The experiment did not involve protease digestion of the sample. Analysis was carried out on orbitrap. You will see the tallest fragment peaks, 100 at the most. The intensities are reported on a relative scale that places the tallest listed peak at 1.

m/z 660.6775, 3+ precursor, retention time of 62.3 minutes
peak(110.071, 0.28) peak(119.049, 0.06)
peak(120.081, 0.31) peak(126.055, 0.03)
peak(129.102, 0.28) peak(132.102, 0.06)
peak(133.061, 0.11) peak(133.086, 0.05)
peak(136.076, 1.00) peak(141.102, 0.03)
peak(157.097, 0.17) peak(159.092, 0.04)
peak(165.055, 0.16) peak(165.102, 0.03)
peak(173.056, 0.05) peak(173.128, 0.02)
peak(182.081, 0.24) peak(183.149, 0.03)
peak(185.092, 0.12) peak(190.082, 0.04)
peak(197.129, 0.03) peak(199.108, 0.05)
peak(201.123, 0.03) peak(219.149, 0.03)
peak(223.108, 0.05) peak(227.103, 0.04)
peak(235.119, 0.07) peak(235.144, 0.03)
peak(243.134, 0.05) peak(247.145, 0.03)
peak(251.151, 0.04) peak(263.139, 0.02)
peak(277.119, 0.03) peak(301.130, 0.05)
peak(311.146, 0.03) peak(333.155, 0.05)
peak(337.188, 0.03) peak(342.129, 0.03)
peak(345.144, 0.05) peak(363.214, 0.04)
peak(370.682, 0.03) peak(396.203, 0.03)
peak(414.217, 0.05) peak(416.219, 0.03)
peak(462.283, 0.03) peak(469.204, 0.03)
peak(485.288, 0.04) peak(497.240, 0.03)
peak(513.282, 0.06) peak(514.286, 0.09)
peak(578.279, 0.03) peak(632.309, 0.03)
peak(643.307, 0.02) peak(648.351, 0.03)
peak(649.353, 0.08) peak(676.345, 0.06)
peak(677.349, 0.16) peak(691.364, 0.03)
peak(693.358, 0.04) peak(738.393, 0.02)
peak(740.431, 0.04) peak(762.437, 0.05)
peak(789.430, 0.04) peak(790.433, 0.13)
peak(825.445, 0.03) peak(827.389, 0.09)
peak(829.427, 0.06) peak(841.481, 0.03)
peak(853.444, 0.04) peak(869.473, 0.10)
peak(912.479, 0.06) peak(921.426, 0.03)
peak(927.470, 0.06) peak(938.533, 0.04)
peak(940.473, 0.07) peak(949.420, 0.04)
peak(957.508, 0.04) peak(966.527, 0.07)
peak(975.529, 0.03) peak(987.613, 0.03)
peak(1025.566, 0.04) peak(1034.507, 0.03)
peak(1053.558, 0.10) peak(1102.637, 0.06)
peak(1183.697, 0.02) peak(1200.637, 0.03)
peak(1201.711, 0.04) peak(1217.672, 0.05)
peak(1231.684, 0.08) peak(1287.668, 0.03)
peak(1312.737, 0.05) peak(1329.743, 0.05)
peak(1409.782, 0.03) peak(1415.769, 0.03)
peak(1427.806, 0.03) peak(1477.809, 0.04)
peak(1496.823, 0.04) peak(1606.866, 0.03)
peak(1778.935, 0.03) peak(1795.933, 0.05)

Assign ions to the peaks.
133.061 → y1 +N
190.082 → y2 +G
693.358 → y6
927.470 → y8 +PH
1795.933 → y15
185.092 → b2 +SP
827.389 → b7
940.473 → b8 +L
1053.558 → b9 +L
1287.668 → b11 +PH
1415.769 → b12 +K
173.056 → y2-NH3
1496.823 → b13-H2O
157.097 → a2
912.479 → a8
1025.566 → a9
342.129 → PED internal
363.214 → PHK internal
462.283 → PHKV internal
738.393 → PHKVFE internal
110.071 → immonium H
120.081 → immonium F

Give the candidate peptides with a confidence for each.
SPEDLERLLPHKVFEGN
Certainty: confident, 99%

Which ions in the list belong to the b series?
b2, b7, b8, b9, b11 and b12.

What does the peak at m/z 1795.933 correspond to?
m/z 1795.933 is due to y15, that is, the last 15 residues (EDLERLLPHKVFEGN), charge 1+.

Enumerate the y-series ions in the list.
y1, y2, y6, y8 and y15.